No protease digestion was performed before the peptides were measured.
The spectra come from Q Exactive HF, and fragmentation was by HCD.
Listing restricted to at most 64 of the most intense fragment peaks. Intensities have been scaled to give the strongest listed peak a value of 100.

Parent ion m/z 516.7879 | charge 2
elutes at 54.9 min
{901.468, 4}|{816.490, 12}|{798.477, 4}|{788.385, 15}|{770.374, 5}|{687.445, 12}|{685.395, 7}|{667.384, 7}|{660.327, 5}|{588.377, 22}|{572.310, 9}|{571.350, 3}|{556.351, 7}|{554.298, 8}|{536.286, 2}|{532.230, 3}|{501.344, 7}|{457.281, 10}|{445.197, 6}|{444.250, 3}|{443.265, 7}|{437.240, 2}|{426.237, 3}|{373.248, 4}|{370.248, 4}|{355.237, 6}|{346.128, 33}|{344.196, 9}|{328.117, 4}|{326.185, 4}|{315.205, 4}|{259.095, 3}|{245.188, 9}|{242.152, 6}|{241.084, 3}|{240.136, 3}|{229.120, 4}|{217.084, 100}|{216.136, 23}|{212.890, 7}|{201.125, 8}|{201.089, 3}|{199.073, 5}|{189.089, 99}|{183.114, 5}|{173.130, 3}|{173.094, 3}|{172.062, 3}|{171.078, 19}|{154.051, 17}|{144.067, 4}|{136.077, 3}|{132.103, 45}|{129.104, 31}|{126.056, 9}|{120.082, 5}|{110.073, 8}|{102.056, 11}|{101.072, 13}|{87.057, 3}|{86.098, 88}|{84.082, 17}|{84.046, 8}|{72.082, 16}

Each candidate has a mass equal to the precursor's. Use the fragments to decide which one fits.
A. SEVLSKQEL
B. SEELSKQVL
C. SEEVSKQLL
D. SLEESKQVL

Choose C, SEEVSKQLL. Ion matches (b and y): 4 for A, 6 for B, 14 for C and 3 for D.

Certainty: 99%
Fragment assignments:
72.08,imm. V
84.05,imm. E-H2O
84.08,imm. K-NH3
86.10,imm. L/I
101.07,imm. Q
102.06,imm. E
132.10,y1
189.09,a2
199.07,b2-H2O
201.13,internal EV-CO
216.14,internal SK
217.08,b2
229.12,internal EV
241.08,internal EE-H2O
242.15,internal QL
245.19,y2
259.10,internal EE
315.21,internal VSK
326.19,internal SKQ-H2O
328.12,b3-H2O
344.20,internal SKQ
346.13,b3
355.24,y3-H2O
370.25,internal KQL
373.25,y3
443.27,internal VSKQ
444.25,internal EVSK
445.20,b4
457.28,internal SKQL
501.34,y4
532.23,b5
571.35,y5-NH3
588.38,y5
660.33,b6
687.45,y6
770.37,b7-H2O
788.39,b7
798.48,y7-H2O
816.49,y7
901.47,b8